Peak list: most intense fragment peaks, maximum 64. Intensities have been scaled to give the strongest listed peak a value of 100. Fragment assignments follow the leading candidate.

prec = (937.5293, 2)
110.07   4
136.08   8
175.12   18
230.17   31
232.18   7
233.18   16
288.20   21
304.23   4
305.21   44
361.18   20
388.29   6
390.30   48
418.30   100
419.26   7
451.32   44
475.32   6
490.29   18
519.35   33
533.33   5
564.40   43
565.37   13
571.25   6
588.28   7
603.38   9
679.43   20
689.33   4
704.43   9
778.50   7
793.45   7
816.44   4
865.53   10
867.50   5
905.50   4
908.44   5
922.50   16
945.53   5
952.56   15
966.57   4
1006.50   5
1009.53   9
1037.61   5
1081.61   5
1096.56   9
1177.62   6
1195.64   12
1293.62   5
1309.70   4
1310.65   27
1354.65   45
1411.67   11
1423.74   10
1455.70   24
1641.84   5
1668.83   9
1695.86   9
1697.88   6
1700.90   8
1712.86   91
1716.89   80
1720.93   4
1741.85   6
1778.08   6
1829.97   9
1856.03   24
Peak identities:
418.30 b1
390.30 a1
305.21 intact tag
451.32 y1
564.40 y2
1310.65 b9
679.43 y3
922.50 b5
952.56 y6
565.37 b2
1195.64 b8
1423.74 b10
865.53 y5
1009.53 b6
1096.56 b7
778.50 y4
793.45 b4
1177.62 b8-H2O
1293.62 b9-NH3
1081.61 y7
1309.70 y9
Putative peptide: [TMTpro]-IFNNESSVDLK[TMTpro] (99%)
PTMs: a TMTpro tag on the N-terminus and a TMTpro tag on K11
Molecular formula: C71[13C]14H138N16[15N]4O26
Monoisotopic mass: 1873.0442 Da
Error: -0.1 ppm
Backbone bonds with an ion: 9 of 10
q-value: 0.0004
From protein: Exosome component 7 (EXOSC7, A0A9F2KUU2)
Position in protein: 112-122
Organism: Python bivittatus
Measured neutral mass: 1873.044 Da
Order taken from the database: none

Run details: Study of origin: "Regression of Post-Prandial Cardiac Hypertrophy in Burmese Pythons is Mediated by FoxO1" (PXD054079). Sample from Python bivittatus. Recorded for this sample: material: heart ventricle tissue; mixed: pooled feeding timepoints (TMT multiplex). Proteolysis was carried out with trypsin. The instrument in this experiment was Q Exactive HF-X. Fragment peaks have been charge-reduced to 1+ wherever their charge could be determined.